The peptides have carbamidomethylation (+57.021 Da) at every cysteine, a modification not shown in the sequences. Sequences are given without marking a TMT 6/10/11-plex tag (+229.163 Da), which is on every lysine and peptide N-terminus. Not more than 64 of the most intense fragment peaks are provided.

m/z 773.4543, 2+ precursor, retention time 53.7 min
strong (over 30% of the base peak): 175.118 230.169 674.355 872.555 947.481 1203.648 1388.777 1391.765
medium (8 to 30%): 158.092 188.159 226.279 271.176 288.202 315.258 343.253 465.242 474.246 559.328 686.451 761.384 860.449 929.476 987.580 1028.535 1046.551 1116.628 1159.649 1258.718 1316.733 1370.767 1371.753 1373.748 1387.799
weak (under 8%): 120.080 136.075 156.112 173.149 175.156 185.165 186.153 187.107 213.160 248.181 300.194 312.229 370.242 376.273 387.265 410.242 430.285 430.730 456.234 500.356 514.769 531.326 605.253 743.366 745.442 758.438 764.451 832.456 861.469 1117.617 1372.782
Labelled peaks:
175.118 y1 +R
288.202 y2 +L
387.265 y3 +V
500.356 y4 +L
686.451 y6 +SV
872.555 y8 +SV
987.580 y9 +D
1116.628 y10 +E
1203.648 y11 +S
343.253 b1 +L
430.285 b2 +S
559.328 b3 +E
674.355 b4 +D
761.384 b5 +S
860.449 b6 +V
947.481 b7 +S
1046.551 b8 +V
1159.649 b9 +L
1258.718 b10 +V
158.092 y1-17
271.176 y2-17
370.242 y3-17
743.366 b5-18
929.476 b7-18
1028.535 b8-18
315.258 a1
531.326 a3
832.456 a6
764.451 prec-18(2+)
185.165 int(VL-28)
187.107 int(SV)
213.160 int(VL)
312.229 int(VLV)
230.169 intact tag
Candidate: LSEDSVSVLVLR
Confidence: confident
Modifications: only the fixed ones
Molecular formula: C65[13C]4H121N16[15N]O22
Theoretical neutral mass: 1544.8977 Da
Error: -2.3 ppm
Share of listed intensity explained: 68%
Backbone bonds with an ion: 11 of 11
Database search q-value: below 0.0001
Source protein: Kinetochore-associated protein 1 (KNTC1, P50748)
Organism: Homo sapiens
Neutral mass: 1544.894 Da
Order not fixed by the main ion series: none

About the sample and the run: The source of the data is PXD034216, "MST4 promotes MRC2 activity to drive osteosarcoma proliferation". The sample comes from Homo sapiens. Experimental condition: strain: SaOS-2; material: osteosarcoma cells; tmt mix: MST4 overexpression and empty vector control, three replicates each. enzyme=trypsin. Instrument: Orbitrap Fusion (fragmentation by HCD).